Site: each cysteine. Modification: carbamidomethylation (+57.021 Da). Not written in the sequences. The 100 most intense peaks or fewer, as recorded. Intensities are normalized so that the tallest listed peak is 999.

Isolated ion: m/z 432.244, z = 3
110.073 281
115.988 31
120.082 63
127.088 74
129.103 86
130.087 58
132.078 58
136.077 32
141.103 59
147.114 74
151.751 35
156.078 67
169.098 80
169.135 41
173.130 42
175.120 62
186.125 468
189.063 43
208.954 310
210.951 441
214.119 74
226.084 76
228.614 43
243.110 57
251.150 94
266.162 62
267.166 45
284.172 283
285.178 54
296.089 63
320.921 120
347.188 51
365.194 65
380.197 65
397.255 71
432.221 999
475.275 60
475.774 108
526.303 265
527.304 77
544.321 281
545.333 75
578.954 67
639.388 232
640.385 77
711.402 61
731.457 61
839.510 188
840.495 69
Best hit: unknown
Observed mass: 1293.710 Da

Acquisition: Source organism: Homo sapiens. Precursor fragmentation: HCD.